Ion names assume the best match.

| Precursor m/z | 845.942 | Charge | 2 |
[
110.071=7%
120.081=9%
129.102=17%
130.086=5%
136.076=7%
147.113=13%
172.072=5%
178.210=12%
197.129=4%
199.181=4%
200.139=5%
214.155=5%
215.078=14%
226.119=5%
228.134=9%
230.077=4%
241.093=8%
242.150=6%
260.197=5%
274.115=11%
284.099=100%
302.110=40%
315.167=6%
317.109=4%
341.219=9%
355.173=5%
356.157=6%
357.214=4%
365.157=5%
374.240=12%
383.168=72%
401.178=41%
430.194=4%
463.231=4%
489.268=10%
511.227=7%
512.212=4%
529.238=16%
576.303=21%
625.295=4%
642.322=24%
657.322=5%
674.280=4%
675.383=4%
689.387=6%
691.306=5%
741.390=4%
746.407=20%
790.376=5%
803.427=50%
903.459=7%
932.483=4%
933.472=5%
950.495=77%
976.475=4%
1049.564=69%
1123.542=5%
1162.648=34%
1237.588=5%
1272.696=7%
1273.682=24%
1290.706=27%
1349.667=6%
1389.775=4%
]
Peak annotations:
147.113  y1 +K
260.197  y2 +I
374.240  y3 +N
489.268  y4 +D
576.303  y5 +S
689.387  y6 +L
746.407  y7 +G
803.427  y8 +G
950.495  y9 +F
1049.564  y10 +V
1162.648  y11 +I
1290.706  y12 +Q
1389.775  y13 +V
129.102  y1-H2O
130.086  y1-NH3
357.214  y3-NH3
932.483  y9-H2O
933.472  y9-NH3
1272.696  y12-H2O
1273.682  y12-NH3
200.139  int(VQ-CO)
214.155  int(QI-CO)
228.134  int(VQ)
230.077  int(DN)
242.150  int(QI)
315.167  int(SVQ)
317.109  int(SDN)
341.219  int(VQI)
430.194  int(N[+0.9840]SVQ)
120.081  immonium F
Possible sequences:
1) [+42.0106]-GN[+0.9840]SVQIVFGGLSDNIK	99%
Formula: C74H119N19O26

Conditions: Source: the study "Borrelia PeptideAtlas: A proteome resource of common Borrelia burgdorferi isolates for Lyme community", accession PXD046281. Taxon: Borreliella burgdorferi. The sample: run type: fraction series; strain: B31-5A4; extract: total proteome, high pH reversed-phase fractionation; fraction: fraction 6.